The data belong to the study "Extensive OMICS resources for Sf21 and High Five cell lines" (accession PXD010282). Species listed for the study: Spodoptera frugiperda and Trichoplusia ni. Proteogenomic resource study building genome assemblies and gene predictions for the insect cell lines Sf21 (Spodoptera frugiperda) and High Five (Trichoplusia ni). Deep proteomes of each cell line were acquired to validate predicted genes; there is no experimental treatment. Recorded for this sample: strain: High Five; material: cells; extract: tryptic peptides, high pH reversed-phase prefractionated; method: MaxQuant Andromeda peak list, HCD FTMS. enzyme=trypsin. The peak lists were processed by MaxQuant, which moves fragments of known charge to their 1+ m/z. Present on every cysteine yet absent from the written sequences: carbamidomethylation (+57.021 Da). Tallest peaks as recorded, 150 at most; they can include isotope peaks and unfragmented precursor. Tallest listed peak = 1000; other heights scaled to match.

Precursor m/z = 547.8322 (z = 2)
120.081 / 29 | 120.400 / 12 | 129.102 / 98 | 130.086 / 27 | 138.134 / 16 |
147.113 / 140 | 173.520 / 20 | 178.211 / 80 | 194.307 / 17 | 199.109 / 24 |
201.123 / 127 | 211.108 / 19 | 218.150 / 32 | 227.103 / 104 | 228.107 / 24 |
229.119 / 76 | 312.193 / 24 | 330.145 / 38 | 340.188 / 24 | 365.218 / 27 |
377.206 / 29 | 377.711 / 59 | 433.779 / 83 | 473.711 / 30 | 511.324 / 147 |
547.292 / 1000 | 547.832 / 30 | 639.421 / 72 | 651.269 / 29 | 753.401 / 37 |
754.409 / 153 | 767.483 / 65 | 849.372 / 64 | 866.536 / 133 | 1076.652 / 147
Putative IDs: {"EVVQKPGPIK": "very high"}
PTMs: none | Chemical formula: C50H87N13O14 | Calculated mass: 1093.6495 Da | Mass error: +0.3 ppm | Intensity explained: 34% | Bond coverage: 5 of 9 | Precursor neutral mass: 1093.650 Da
Assignments: 511.324 [y(5)] | 147.113 [y(1)] | 866.536 [y(8)] | 201.123 [a(2)] | 129.102 [y(1)-18] | 433.779 [y(8)(2+)] | 229.119 [b(2)] | 639.421 [y(6)] | 767.483 [y(7)] | 547.832 [prec(2+)] | 130.086 [y(1)-17] | 365.218 [internal-PGPI] | 211.108 [b(2)-18]